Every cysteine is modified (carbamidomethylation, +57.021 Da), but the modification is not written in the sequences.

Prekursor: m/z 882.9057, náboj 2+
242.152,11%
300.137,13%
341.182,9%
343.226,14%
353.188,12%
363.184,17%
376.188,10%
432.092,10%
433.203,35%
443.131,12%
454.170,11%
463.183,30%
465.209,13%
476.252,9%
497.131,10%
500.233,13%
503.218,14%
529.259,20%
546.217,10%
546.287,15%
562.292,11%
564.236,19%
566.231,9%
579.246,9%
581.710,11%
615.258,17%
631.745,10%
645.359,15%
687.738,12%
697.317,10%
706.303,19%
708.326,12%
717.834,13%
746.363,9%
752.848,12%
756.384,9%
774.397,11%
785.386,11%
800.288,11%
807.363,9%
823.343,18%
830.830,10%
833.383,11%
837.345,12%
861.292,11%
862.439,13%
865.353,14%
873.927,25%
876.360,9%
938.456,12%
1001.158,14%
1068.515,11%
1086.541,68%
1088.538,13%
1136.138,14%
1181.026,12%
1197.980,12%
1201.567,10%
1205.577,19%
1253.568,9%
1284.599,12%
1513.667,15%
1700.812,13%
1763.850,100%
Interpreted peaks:
433.203 → y3 +EER
546.287 → y4 +L
645.359 → y5 +V
774.397 → y6 +E
1086.541 → y9 +PSQ
1201.567 → y10 +D
463.183 → b4
564.236 → b5 +T
529.259 → y4-NH3
756.384 → y6-H2O
1284.599 → y11-H2O
500.233 → b5-CH4SO
546.217 → b5-H2O
615.258 → b6-CH4SO
Candidate: SDM(+15.99)LTDPSQEVLEER
Certainty: confident
Mods: oxidation on M3
Molecular formula: C71H117N19O31S
Theoretical neutral mass: 1763.7884 Da
Precursor mass error: +4.8 ppm
Protein: Spermatogenesis-associated protein 19, mitochondrial (Spata19, Q9DAQ9)
Taxon: Mus musculus
Precursor neutral mass: 1763.797 Da
Order not shown by the fragments: S1-L4, P7-Q9, E13-R15

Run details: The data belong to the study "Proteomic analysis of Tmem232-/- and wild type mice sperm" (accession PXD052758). The origin of the sample is Mus musculus. Conditions of this sample: material: sperm from caudal epididymis; time: 8 weeks old; multiplexed genotypes: Tmem232 knockout and wild type. The proteins underwent trypsin digestion. Acquired on timsTOF Pro. Peaks come from MaxQuant's processed lists, in which most multiply charged fragments are given as 1+.